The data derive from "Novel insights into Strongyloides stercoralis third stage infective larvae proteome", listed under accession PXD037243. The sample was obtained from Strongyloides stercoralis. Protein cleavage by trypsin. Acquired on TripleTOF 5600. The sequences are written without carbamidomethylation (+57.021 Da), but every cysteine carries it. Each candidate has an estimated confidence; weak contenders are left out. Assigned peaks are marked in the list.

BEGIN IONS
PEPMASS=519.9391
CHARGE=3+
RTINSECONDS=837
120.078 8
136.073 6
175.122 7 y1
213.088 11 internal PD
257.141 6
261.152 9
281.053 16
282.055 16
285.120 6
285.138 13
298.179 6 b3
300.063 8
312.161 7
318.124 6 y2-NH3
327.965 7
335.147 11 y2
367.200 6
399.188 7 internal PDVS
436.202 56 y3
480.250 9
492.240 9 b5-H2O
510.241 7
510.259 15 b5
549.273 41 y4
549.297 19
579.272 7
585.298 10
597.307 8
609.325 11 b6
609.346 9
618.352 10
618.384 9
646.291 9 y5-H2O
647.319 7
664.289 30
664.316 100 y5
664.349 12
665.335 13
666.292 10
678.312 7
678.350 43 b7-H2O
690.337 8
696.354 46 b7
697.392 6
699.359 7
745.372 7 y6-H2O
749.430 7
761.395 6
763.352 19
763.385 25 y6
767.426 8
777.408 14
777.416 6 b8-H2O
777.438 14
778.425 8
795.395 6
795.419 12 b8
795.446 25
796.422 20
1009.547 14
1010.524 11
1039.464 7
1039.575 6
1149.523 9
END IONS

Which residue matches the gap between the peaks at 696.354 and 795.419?
The two peaks differ by 99.065; this matches valine (V), residue mass 99.068.

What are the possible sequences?
VPTPDVSVVDLTCR
Confidence in the match: 99%
Lower-ranked matches: -

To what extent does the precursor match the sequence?
Computed m/z 519.9362, giving +5.5 ppm error.

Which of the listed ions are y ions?
y1, y2, y3, y4, y5 and y6.

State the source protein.
Glyceraldehyde-3-phosphate dehydrogenase (A0A0K0EQF8), residues 241 to 254 (not unique: other genes encoding it, 2).